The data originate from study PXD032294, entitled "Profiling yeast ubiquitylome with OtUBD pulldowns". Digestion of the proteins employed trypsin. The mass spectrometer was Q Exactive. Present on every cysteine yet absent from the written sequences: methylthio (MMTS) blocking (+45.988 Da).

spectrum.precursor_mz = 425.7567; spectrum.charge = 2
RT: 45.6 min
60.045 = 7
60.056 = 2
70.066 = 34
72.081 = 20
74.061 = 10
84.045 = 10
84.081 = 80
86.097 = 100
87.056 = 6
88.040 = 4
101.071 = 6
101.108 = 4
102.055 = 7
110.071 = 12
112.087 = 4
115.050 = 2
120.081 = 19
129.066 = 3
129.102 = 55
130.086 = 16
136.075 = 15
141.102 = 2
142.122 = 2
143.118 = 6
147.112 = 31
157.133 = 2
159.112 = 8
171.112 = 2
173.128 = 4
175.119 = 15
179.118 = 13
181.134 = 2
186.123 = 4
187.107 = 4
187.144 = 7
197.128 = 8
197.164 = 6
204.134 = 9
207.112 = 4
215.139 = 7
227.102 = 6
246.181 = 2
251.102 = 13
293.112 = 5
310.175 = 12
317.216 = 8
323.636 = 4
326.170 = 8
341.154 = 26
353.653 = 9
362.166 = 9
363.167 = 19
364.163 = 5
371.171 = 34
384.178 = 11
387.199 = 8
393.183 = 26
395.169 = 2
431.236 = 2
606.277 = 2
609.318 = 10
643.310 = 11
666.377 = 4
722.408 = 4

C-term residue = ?
Lysine, K.

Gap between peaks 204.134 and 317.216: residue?
Delta = 113.082; match: leucine or isoleucine (L/I) (residue mass 113.084).

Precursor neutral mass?
Applying (m/z − 1.00728) × 2 yields 849.499 Da.

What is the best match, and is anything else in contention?
KIYEIGK
Assignment confidence: confident, 99%

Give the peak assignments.
- 86.097: immonium L/I
- 84.081: immonium K-NH3
- 129.102: y(1)-H2O+
- 147.112: y(1)+
- 130.086: y(1)-NH3+
- 136.075: immonium Y
- 84.045: immonium E-H2O
- 609.318: y(5)+
- 204.134: y(2)+
- 317.216: y(3)+
- 102.055: immonium E
- 186.123: y(2)-H2O+
- 187.107: y(2)-NH3+
- 101.108: a(1)+
- 722.408: y(6)+